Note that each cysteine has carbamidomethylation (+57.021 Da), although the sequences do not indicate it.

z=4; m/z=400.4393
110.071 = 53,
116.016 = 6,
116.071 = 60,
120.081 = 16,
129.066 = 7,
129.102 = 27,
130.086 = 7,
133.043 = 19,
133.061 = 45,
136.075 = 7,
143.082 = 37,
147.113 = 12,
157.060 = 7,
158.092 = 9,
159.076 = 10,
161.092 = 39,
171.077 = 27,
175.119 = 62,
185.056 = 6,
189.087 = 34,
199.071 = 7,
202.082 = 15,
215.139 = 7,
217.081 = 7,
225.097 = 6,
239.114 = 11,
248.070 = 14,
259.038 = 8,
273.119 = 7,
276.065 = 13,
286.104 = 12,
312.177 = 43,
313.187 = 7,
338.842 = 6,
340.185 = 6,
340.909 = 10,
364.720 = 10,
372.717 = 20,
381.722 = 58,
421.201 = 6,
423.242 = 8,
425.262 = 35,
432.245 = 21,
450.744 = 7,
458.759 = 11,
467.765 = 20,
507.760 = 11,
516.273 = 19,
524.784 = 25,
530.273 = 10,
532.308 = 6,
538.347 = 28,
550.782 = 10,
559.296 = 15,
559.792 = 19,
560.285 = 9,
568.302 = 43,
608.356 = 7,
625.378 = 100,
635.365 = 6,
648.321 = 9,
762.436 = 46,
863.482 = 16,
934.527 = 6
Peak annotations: 175.12 = y1, 312.18 = y2, 425.26 = y3, 538.35 = y4, 625.38 = y5, 762.44 = y6, 381.72 = y6(2+), 863.48 = y7, 432.25 = y7(2+), 934.53 = y8, 467.77 = y8(2+), 524.78 = y9(2+), 568.30 = y10(2+), 648.32 = y11(2+), 189.09 = b2, 158.09 = y1-NH3, 608.36 = y5-NH3, 372.72 = y6-H2O(2+), 423.24 = y7-H2O(2+), 458.76 = y8-H2O(2+), 516.27 = y9-NH3(2+), 559.30 = y10-H2O(2+), 559.79 = y10-NH3(2+), 171.08 = b2-H2O, 286.10 = b3-H2O, 161.09 = a2, 199.07 = TD-H2O internal, 202.08 = SN internal, 217.08 = TD internal, 225.10 = HS internal, 239.11 = TH internal, 248.07 = CS internal, 273.12 = SNA internal, 276.07 = DC internal, 110.07 = imm H, 133.04 = imm C(cam)
Rank 1: STDCSNATHSLLHR
Estimated confidence: near certain, 99%
PTMs: only the fixed ones | Molecular formula: C63H103N23O24S | Theoretical neutral mass: 1597.7267 Da | Backbone bonds with an ion: 12 of 13 | Precursor neutral mass: 1597.728 Da | Stretches of unproven order: S1-T2

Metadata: The sample: run type: standard. The fragmentation method was HCD. Material: synthetic peptides.